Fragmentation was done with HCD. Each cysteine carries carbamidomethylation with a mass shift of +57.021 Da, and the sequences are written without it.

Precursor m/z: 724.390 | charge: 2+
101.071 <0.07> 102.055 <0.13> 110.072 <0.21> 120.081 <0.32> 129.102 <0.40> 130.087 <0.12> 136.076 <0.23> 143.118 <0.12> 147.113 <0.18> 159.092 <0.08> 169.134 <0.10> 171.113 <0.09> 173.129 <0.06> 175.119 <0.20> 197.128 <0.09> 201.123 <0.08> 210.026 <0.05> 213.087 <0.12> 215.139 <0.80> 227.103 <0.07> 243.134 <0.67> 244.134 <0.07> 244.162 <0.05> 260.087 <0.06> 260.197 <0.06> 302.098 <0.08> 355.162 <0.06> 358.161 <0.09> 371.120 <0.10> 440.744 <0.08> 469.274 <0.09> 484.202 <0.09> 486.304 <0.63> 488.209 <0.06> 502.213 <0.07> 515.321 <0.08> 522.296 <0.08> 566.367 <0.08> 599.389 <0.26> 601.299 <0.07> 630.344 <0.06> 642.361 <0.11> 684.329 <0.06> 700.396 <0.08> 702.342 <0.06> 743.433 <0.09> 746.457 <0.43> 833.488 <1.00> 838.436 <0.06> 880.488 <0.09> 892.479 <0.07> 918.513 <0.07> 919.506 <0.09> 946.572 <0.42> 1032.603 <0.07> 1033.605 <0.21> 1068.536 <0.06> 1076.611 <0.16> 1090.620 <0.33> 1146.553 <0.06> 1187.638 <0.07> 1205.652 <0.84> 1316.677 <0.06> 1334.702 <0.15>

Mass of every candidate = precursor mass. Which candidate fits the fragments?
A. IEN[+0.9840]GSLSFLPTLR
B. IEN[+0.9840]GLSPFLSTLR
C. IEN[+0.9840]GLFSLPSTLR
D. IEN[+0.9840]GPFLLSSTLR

A: IEN[+0.9840]GSLSFLPTLR.

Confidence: near certain, 99%
Fragment ions: 833.488 is y7, 1205.652 is y11, 215.139 is a2, 243.134 is b2, 486.304 is y4, 746.457 is y6, 946.572 is y8, 1090.620 is y10, 120.081 is Imm-F, 599.389 is y5, 1033.605 is y9, 175.119 is y1, 1334.702 is y12, 102.055 is Imm-E, 484.202 is b5-H2O, 358.161 is b3, 469.274 is y4-NH3, 201.123 is SL internal, 302.098 is EN[+0.9840]G internal, 1187.638 is y11-H2O, 502.213 is b5, 260.087 is N[+0.9840]GS internal, 1316.677 is y12-H2O, 173.129 is SL-CO internal